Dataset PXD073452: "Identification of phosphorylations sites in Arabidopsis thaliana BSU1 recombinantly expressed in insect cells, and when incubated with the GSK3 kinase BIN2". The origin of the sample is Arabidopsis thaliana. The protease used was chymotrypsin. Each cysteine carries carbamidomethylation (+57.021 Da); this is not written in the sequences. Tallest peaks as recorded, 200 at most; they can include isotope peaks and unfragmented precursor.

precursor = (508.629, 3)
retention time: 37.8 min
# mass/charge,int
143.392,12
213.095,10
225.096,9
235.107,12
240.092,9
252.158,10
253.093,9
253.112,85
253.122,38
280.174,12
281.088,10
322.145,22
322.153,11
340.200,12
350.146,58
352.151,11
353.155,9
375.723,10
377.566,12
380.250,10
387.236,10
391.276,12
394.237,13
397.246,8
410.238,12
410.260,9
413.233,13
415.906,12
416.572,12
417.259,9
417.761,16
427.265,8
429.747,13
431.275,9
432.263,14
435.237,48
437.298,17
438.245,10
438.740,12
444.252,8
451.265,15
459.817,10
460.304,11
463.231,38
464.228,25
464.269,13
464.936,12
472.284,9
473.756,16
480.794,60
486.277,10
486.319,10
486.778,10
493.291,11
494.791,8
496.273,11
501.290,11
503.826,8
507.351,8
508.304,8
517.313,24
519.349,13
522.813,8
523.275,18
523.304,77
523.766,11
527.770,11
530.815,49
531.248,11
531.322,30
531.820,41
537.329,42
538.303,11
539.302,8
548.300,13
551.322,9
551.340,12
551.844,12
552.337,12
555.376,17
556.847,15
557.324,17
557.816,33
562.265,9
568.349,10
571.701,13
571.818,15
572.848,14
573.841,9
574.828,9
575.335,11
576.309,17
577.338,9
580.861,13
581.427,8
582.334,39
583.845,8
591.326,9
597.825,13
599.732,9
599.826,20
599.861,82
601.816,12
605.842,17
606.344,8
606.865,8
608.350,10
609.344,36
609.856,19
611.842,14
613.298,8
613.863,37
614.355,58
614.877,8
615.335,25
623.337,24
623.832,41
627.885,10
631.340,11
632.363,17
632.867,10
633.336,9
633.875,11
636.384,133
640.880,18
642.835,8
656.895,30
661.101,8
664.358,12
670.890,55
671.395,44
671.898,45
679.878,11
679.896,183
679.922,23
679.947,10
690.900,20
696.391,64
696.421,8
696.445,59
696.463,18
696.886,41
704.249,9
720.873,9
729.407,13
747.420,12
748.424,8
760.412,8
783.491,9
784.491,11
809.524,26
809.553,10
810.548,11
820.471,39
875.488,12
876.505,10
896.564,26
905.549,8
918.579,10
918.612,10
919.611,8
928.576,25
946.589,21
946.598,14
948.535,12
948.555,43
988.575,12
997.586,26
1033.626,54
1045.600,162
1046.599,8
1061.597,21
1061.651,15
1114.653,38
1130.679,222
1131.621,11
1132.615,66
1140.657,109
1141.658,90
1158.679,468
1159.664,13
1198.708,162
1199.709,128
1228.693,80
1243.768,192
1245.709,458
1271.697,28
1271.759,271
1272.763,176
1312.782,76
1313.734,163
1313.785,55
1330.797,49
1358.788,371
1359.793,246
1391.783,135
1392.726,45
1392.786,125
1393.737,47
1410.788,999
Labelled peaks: 1410.788 = y12, 1158.679 = b10, 1358.788 = b12, 1271.759 = b11, 1359.793 = b12+i, 1130.679 = a10, 1243.768 = a11, 679.896 = b12^2, 1272.763 = b11+i, 1313.734 = y11, 1198.708 = y10, 636.384 = b11^2, 1199.709 = y10+i, 1140.657 = b10-H2O, 1141.658 = b10-H2O+i, 599.861 = y10^2, 350.146 = int PDH, 670.890 = b12-H2O^2, 1330.797 = a12, 435.237 = a4, 671.898 = b12-H2O^2+2i, 671.395 = b12-H2O^2+i, 948.555 = y8, 820.471 = y7, 253.122 = y2, 463.231 = b4, 576.309 = b5, 1061.651 = y9, 664.358 = y6, 235.107 = y2-H2O, 988.575 = b8, 486.778 = b8-NH3^2+i, 486.277 = b8-NH3^2, 591.326 = int PDHIK, 253.093 = int DH, 522.813 = y9-NH3^2, 494.791 = b8^2
Peptide: IPDHIKRQLGLSF, probability 0.99
Mods: none | Chemical formula: C70H114N20O18 | Monoisotopic mass: 1522.8620 Da | Bond coverage: 11 of 12